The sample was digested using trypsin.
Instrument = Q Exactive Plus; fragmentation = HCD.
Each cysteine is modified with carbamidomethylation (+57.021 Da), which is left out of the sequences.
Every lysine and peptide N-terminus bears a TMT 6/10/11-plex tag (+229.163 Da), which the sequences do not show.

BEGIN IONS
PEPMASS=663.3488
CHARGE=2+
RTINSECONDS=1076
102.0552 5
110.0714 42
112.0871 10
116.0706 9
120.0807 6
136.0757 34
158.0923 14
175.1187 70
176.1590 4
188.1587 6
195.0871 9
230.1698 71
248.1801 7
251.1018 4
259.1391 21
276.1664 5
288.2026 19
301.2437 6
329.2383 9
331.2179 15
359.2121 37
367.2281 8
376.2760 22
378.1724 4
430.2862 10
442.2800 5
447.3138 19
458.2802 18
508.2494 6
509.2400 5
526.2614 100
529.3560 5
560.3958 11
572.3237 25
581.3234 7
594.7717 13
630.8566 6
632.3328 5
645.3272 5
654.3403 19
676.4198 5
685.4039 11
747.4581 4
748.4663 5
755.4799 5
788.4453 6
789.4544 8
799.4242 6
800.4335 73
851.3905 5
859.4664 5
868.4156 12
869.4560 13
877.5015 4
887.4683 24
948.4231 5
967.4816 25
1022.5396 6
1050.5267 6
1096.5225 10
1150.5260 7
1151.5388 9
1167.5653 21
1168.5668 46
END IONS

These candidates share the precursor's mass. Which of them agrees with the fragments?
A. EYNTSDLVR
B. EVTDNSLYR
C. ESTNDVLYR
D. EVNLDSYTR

EVNLDSYTR, candidate D. b and y ion matches: 3 for A, 5 for B, 3 for C and 12 for D.

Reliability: 0.99
Annotation: 102.0552 -> Imm-E, 112.0871 -> Imm-R-NH3, 136.0757 -> Imm-Y, 158.0923 -> y1-NH3, 175.1187 -> y1, 230.1698 -> intact tag, 251.1018 -> internal SY, 259.1391 -> y2-NH3, 276.1664 -> y2, 331.2179 -> a1, 359.2121 -> b1, 430.2862 -> a2, 458.2802 -> b2, 508.2494 -> y4-H2O, 509.2400 -> y4-NH3, 526.2614 -> y4, 572.3237 -> b3, 654.3403 -> parent-H2O²⁺, 685.4039 -> b4, 800.4335 -> b5, 851.3905 -> y7-NH3, 859.4664 -> a6, 868.4156 -> y7, 869.4560 -> b6-H2O, 887.4683 -> b6, 967.4816 -> y8, 1022.5396 -> a7, 1050.5267 -> b7